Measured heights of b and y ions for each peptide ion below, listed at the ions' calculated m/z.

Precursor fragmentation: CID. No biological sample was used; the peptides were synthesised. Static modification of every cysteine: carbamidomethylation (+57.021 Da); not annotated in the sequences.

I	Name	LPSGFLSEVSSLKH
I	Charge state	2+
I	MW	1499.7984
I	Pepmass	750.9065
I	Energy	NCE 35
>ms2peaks
284.172 | 5 "y2"; 298.176 | 3 "b3"; 355.198 | 2 "b4"
397.256 | 3 "y3"; 400.219 | 1 "y7++"; 443.735 | 1 "y8++"
484.288 | 12 "y4"; 500.277 | 2 "y9++"; 502.266 | 17 "b5"
571.320 | 22 "y5"; 573.811 | 2 "y10++"; 602.322 | 9 "y11++"
615.350 | 21 "b6"; 645.838 | 27 "y12++"; 670.388 | 19 "y6"
673.372 | 2 "b13++"; 694.364 | 100 "y13++"; 702.382 | 4 "b7"
799.431 | 13 "y7"; 831.425 | 11 "b8"; 886.463 | 51 "y8"
930.493 | 16 "b9"; 999.547 | 39 "y9"; 1017.525 | 5 "b10"
1104.557 | 6 "b11"; 1146.615 | 7 "y10"; 1203.637 | 11 "y11"
1217.641 | 37 "b12"; 1290.669 | 21 "y12"; 1345.736 | 60 "b13"
1387.722 | 1 "y13"

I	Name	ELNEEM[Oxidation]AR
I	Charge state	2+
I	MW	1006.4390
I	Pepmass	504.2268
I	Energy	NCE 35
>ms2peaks
175.119 | 8 "y1"; 243.134 | 6 "b2"; 246.156 | 24 "y2"
261.621 | 1 "y4++"; 326.142 | 1 "y5++"; 357.177 | 3 "b3"
383.163 | 38 "y6++"; 393.191 | 26 "y3"; 439.705 | 1 "y7++"
486.219 | 100 "b4"; 522.234 | 42 "y4"; 615.262 | 5 "b5"
651.277 | 18 "y5"; 762.297 | 2 "b6"; 765.320 | 20 "y6"
833.335 | 2 "b7"; 878.404 | 1 "y7"

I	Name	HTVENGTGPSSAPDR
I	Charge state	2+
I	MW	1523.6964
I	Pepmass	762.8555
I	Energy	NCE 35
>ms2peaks
239.114 | 22 "b2"; 290.146 | 1 "y2"; 338.182 | 7 "b3"
370.172 | 3 "b7++"; 387.199 | 39 "y3"; 398.683 | 1 "b8++"
444.215 | 1 "y9++"; 447.209 | 1 "b9++"; 458.236 | 24 "y4"
467.225 | 15 "b4"; 529.747 | 1 "y11++"; 534.241 | 1 "b11++"
545.268 | 15 "y5"; 581.268 | 19 "b5"; 594.268 | 2 "y12++"
632.300 | 4 "y6"; 638.289 | 8 "b6"; 643.802 | 1 "y13++"
675.800 | 1 "b14++"; 694.326 | 9 "y14++"; 729.353 | 35 "y7"
739.337 | 18 "b7"; 786.374 | 61 "y8"; 796.358 | 11 "b8"
887.422 | 23 "y9"; 893.411 | 2 "b9"; 944.443 | 44 "y10"
980.443 | 6 "b10"; 1058.486 | 59 "y11"; 1067.475 | 9 "b11"
1138.512 | 36 "b12"; 1187.529 | 56 "y12"; 1235.565 | 1 "b13"
1286.597 | 100 "y13"; 1350.592 | 26 "b14"; 1387.645 | 28 "y14"

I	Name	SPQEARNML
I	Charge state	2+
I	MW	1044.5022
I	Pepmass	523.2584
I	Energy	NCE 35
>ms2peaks
185.092 | 10 "b2"; 263.142 | 7 "y2"; 267.147 | 1 "y4++"
302.665 | 1 "y5++"; 313.151 | 5 "b3"; 335.169 | 1 "b6++"
367.187 | 1 "y6++"; 377.185 | 4 "y3"; 392.191 | 22 "b7++"
431.216 | 41 "y7++"; 442.193 | 27 "b4"; 457.711 | 100 "b8++"
479.742 | 93 "y8++"; 513.230 | 21 "b5"; 533.286 | 27 "y4"
604.324 | 65 "y5"; 669.331 | 17 "b6"; 733.366 | 64 "y6"
783.374 | 27 "b7"; 861.425 | 37 "y7"; 914.415 | 17 "b8"
958.477 | 1 "y8"

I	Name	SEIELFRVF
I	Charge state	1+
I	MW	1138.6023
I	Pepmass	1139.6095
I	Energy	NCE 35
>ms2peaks
421.256 | 3 "y3"; 459.209 | 6 "b4"; 568.324 | 4 "y4"
572.293 | 8 "b5"; 681.408 | 50 "y5"; 719.361 | 5 "b6"
810.451 | 3 "y6"; 875.462 | 86 "b7"; 923.535 | 100 "y7"
974.531 | 35 "b8"; 1052.578 | 2 "y8"

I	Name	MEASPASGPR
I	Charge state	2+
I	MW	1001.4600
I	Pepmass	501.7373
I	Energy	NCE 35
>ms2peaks
175.119 | 1 "y1"; 244.135 | 4 "y5++"; 261.090 | 43 "b2"
272.172 | 1 "y2"; 292.661 | 3 "y6++"; 329.193 | 6 "y3"
332.127 | 18 "b3"; 336.177 | 1 "y7++"; 371.696 | 1 "y8++"
416.225 | 4 "y4"; 419.159 | 26 "b4"; 436.217 | 2 "y9++"
487.262 | 2 "y5"; 516.212 | 1 "b5"; 584.315 | 69 "y6"
587.249 | 2 "b6"; 671.347 | 29 "y7"; 674.281 | 2 "b7"
731.303 | 1 "b8"; 742.384 | 100 "y8"; 828.356 | 1 "b9"
871.427 | 10 "y9"

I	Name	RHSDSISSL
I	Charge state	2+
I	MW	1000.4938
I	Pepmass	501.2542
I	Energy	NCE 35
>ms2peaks
219.134 | 33 "y2"; 292.133 | 1 "b5++"; 294.167 | 13 "b2"
306.166 | 25 "y3"; 348.675 | 17 "b6++"; 381.199 | 5 "b3"
392.191 | 39 "b7++"; 419.250 | 4 "y4"; 435.707 | 48 "b8++"
496.226 | 7 "b4"; 506.282 | 1 "y5"; 583.258 | 8 "b5"
621.309 | 2 "y6"; 696.342 | 100 "b6"; 708.341 | 8 "y7"
783.374 | 50 "b7"; 845.400 | 1 "y8"; 870.406 | 13 "b8"

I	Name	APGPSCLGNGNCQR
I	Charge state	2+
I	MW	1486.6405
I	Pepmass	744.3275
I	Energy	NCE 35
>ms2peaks
226.119 | 1 "b3"; 303.178 | 3 "y2"; 323.171 | 1 "b4"
403.172 | 1 "y7++"; 410.203 | 2 "b5"; 463.208 | 7 "y3"
539.729 | 7 "y9++"; 570.234 | 3 "b6"; 577.251 | 6 "y4"
583.245 | 2 "y10++"; 631.772 | 30 "y11++"; 634.273 | 20 "y5"
660.283 | 58 "y12++"; 683.318 | 10 "b7"; 708.809 | 100 "y13++"
748.315 | 4 "y6"; 805.337 | 47 "y7"; 854.383 | 4 "b9"
911.404 | 2 "b10"; 918.421 | 20 "y8"; 1025.447 | 2 "b11"
1078.452 | 10 "y9"; 1165.484 | 5 "y10"; 1185.478 | 3 "b12"
1262.536 | 5 "y11"; 1313.536 | 2 "b13"; 1319.558 | 19 "y12"

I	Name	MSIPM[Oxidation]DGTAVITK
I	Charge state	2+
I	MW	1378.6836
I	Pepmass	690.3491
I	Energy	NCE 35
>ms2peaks
219.080 | 1 "b2"; 248.160 | 1 "y2"; 316.703 | 1 "y6++"
332.164 | 2 "b3"; 345.213 | 1 "y7++"; 361.245 | 3 "y3"
402.727 | 1 "y8++"; 429.217 | 1 "b4"; 460.313 | 1 "y4"
476.244 | 1 "y9++"; 524.771 | 100 "y10++"; 531.350 | 1 "y5"
576.252 | 1 "b5"; 581.313 | 17 "y11++"; 624.829 | 1 "y12++"
632.398 | 1 "y6"; 689.419 | 1 "y7"; 691.279 | 1 "b6"
748.300 | 1 "b7"; 804.446 | 3 "y8"; 849.348 | 1 "b8"
920.385 | 1 "b9"; 951.482 | 2 "y9"; 1019.454 | 2 "b10"
1048.534 | 39 "y10"; 1132.538 | 1 "b11"; 1161.618 | 1 "y11"
1233.585 | 1 "b12"; 1248.650 | 1 "y12"